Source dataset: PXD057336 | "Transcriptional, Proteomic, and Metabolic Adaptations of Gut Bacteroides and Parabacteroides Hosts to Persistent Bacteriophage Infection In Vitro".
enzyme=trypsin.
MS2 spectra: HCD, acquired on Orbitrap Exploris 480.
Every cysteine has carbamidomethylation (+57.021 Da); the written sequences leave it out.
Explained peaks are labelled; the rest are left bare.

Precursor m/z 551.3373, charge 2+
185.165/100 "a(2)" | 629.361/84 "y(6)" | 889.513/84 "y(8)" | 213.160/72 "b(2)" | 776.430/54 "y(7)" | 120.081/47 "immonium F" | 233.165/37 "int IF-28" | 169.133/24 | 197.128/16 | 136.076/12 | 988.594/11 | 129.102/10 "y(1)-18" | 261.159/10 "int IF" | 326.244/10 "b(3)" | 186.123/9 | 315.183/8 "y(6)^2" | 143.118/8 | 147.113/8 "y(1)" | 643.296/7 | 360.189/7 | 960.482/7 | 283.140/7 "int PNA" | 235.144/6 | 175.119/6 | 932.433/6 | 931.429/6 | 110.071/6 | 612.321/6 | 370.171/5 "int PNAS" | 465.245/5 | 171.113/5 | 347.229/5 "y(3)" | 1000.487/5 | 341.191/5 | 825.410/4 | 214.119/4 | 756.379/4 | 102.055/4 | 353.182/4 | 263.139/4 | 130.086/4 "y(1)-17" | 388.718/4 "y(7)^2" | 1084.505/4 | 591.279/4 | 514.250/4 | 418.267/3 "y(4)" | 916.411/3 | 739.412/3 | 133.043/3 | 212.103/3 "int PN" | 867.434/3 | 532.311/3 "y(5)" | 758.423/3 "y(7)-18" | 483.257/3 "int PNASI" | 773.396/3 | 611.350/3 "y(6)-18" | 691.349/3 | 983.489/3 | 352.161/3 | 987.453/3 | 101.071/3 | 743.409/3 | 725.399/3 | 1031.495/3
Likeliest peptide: IVIFPNASIK
Confidence in the match: confident, 99%
Modifications: none; Molecular formula: C53H88N12O13; Calculated monoisotopic mass: 1100.6594 Da; Share of listed intensity explained: 71%; Backbone bonds with an ion: 7 of 9; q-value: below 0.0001; Residues whose order the peaks leave open: I1-V2, S8-I9